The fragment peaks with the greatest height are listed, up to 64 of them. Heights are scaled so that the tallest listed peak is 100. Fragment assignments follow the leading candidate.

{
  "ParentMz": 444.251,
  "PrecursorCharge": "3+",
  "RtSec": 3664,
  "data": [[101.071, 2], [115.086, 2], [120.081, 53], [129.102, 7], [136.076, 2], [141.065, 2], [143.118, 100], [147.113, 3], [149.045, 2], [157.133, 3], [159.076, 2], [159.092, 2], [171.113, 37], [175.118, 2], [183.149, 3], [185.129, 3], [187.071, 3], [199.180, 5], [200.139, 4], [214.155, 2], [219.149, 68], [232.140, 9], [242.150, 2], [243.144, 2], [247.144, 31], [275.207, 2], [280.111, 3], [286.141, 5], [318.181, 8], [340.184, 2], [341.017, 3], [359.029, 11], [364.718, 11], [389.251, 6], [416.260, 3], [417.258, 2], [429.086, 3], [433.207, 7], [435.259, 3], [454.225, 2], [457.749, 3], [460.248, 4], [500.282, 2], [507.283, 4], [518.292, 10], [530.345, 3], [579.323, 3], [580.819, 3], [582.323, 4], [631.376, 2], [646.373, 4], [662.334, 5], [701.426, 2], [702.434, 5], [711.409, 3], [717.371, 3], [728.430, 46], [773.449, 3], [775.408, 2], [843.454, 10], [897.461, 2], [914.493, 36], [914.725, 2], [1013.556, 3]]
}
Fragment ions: 147.113 [y1 +K], 275.207 [y2 +K], 389.251 [y3 +N], 518.292 [y4 +E], 631.376 [y5 +I], 728.430 [y6 +P], 364.718 [y6++], 843.454 [y7 +D], 914.493 [y8 +A], 457.749 [y8++], 1013.556 [y9 +V], 507.283 [y9++], 580.819 [y10++ +F], 171.113 [b2 +AV], 318.181 [b3 +F], 129.102 [y1-H2O], 500.282 [y4-H2O], 711.409 [y6-NH3], 897.461 [y8-NH3], 143.118 [a2], 159.076 [int. AD-CO], 187.071 [int. AD], 219.149 [int. VF-CO], 243.144 [int. NK], 247.144 [int. VF], 286.141 [int. VAD], 340.184 [int. PIE], 433.207 [int. FVAD], 582.323 [int. PIENK], 120.081 [F immonium]
Assignment: AVFVADPIENKK
Posterior probability: 0.99
Not ruled out: none found
Modified residues: none | Calculated monoisotopic mass: 1329.7293 Da | Explained intensity: 81% | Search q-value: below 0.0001 | Observed mass: 1329.731 Da | Residues the ladder does not order: A1-V2

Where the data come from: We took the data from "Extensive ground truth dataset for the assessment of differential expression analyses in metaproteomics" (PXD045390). The digest was prepared with trypsin. Mass spectrometer: Orbitrap Exploris 480. Fragmentation method: HCD.